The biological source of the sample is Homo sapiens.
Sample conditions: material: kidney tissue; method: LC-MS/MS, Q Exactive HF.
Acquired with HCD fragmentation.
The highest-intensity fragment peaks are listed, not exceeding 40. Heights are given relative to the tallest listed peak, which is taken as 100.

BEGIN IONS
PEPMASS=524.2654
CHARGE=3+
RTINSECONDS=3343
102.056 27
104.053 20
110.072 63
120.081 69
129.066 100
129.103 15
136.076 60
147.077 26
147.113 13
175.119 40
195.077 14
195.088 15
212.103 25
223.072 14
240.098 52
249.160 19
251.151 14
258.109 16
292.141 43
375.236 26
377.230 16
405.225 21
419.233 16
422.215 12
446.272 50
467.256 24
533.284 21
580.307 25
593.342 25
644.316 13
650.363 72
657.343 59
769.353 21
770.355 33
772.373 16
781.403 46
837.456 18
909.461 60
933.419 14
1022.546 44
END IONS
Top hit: EQPGHLQMGFASIR
Confidence in the match: 0.99
Elemental formula: C68H107N21O20S | Mass error: +1.4 ppm | Neutral mass: 1569.774 Da | Stretches of unproven order: E1-Q2, P3-G4, S12-I13
Peak annotations: y1 +R = 175.119; y3 +SI = 375.236; y4 +A = 446.272; y5 +F = 593.342; y6 +G = 650.363; y7 +M = 781.403; y8 +Q = 909.461; y9 +L = 1022.546; y10 2+ +H = 580.307; y12 2+ +PG = 657.343; b2 +EQ = 258.109; b2-H2O = 240.098; b6-H2O = 644.316; b7-H2O = 772.373; a1 = 102.056; int. GH = 195.088; int. HL = 251.151; int. PGH = 292.141; int. PGHL = 405.225; int. PGHLQ = 533.284; immonium M = 104.053; immonium H = 110.072; immonium F = 120.081